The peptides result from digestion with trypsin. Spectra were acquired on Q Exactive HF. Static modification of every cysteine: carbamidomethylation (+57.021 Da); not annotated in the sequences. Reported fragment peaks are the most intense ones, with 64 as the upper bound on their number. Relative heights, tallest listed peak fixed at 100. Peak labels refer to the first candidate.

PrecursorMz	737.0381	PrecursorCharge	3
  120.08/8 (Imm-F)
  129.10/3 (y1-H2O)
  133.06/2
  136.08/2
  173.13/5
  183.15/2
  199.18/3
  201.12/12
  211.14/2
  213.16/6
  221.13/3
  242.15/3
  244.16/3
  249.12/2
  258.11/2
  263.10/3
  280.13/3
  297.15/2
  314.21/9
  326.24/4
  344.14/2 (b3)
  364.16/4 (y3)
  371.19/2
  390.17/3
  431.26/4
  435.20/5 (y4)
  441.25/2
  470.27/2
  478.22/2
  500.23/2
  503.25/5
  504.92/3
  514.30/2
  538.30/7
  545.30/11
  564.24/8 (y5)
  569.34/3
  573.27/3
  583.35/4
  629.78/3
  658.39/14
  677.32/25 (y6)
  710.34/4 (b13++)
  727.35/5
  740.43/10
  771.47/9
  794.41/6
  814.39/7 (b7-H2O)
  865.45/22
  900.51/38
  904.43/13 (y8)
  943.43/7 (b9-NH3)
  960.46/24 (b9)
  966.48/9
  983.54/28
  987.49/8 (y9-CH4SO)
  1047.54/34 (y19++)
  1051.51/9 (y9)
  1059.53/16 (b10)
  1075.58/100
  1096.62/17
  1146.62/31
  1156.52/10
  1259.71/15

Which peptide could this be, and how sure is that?
DDLFKVNAGVVM(ox)NLIEACGK
Confidence: high, 99%

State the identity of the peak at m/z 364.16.
The signal at m/z 364.16 corresponds to y3, namely the last 3 residues (CGK), charge 1+.

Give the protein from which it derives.
Malate dehydrogenase (PPAR00522_LOCUS17819, A0A6U0Y689, Polytomella parva), residues 110 to 129.

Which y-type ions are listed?
y3, y4, y5, y6, y8, y9 and y19.